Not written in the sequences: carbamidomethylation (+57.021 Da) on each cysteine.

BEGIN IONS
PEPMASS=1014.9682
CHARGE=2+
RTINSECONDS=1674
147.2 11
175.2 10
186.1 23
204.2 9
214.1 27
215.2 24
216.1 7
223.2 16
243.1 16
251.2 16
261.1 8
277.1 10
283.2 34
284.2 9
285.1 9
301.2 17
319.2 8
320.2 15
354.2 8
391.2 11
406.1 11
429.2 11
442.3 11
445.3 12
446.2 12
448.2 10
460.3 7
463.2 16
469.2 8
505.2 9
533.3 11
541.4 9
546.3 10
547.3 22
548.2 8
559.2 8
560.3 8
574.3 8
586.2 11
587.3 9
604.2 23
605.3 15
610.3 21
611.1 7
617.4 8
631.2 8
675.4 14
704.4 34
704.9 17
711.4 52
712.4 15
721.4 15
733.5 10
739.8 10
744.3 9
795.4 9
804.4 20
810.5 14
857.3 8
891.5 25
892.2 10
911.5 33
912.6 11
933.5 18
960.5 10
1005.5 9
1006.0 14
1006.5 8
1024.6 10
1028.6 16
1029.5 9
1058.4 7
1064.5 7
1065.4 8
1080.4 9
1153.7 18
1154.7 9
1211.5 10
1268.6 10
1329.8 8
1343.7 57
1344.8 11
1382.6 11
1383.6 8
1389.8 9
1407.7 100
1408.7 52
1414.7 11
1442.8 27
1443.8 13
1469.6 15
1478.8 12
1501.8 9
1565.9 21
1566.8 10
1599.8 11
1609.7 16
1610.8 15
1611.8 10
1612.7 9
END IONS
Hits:
  NVSYSAPVM[+15.9949]MEASVVEDGK | 0.60
  NVSYSAPVMM[+15.9949]EASVVEDGK | 0.40
Source protein: DNA-directed RNA polymerase subunit beta (Nmar_0347, A9A459) | Residues: 89-107 | Taxon: Nitrosopumilus maritimus
Marked peaks under the best match: y(1) +K (147.2), y(2) +G (204.2), y(3) +D (319.2), y(4) +E (448.2), y(5) +V (547.3), y(7) +SV (733.5), y(8) +A (804.4), y(9) +E (933.5), y(10) +M (1064.5), y(11) +M[+15.9949] (1211.5), y(13) +PV (1407.7), y(13)^2 (704.4), y(14) +A (1478.8), y(15) +S (1565.9), b(2) +NV (214.1), b(3) +S (301.2), b(3)-H2O (283.2), b(5)-H2O (533.3), b(6)-H2O (604.2), a(12) (1268.6), a(2) or y(2)-H2O (186.1), prec-H2O^2 (1006.0), y(5) 13C (548.2), y(13) 13C (1408.7), y(15) 13C (1566.8)

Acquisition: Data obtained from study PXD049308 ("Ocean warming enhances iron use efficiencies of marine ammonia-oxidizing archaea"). In terms of species, the sample is from Nitrosopumilus maritimus SCM1. Experimental condition: strain: SCM1; material: whole cells; medium: trace metal clean medium with 1 mM ammonia. Proteins were digested with trypsin. Spectrometer: Orbitrap Fusion. Low-resolution MS/MS; allow 0.5 m/z on fragment masses.